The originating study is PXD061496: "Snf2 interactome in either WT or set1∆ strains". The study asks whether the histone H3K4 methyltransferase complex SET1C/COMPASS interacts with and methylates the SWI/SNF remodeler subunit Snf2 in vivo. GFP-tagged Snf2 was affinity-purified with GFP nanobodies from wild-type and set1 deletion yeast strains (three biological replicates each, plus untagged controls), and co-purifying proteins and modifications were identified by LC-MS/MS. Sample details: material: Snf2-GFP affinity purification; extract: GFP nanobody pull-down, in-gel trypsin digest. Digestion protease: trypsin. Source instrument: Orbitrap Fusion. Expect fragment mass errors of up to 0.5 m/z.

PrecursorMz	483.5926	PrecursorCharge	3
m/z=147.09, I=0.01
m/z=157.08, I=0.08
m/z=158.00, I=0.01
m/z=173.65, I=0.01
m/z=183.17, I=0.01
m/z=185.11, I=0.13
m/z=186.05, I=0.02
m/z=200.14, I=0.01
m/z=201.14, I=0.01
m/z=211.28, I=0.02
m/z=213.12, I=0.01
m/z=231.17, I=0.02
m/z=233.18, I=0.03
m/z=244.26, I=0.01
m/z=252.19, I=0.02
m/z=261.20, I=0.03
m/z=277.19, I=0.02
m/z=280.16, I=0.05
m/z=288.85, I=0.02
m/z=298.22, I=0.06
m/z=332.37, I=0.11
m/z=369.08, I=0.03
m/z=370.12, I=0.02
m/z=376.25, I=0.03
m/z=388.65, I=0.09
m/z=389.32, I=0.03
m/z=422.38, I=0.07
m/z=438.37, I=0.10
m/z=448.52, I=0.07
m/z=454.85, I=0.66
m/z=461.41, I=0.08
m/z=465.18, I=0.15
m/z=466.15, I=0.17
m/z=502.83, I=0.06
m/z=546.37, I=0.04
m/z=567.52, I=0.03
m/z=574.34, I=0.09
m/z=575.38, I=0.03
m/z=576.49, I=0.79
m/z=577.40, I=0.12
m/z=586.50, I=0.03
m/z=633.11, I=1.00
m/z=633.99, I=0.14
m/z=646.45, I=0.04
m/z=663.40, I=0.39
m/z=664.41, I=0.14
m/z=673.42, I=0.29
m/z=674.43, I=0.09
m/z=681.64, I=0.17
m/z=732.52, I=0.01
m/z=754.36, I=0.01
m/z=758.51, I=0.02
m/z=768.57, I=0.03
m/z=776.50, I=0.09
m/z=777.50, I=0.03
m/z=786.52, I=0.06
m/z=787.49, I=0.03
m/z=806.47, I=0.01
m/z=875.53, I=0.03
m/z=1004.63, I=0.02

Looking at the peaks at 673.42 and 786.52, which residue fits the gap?
The peaks are 113.10 apart, matching leucine or isoleucine (L/I) with residue mass 113.08.

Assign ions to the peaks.
633.11 y11²⁺, 576.49 y10²⁺ or y5, 454.85 y12³⁺, 663.40 y6, 673.42 b6, 681.64 y12²⁺, 664.41 y6 13C, 185.11 b2, 332.37 y6²⁺, 438.37 y8²⁺, 574.34 b5, 388.65 y7²⁺, 674.43 b6 13C, 776.50 y7, 157.08 a2, 461.41 y4, 298.22 b3, 502.83 y9²⁺, 786.52 b7, 546.37 a5, 646.45 y6-NH3, 567.52 y10-H2O²⁺, 787.49 b7 13C, 777.50 y7 13C, 575.38 b5 13C, 875.53 y8, 768.57 b7-H2O, 1004.63 y9

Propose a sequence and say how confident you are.
1. SPIFEVLSDDAKK | confident

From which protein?
Actin-like protein ARP9 (ARP9, Q05123), residues 216 to 228.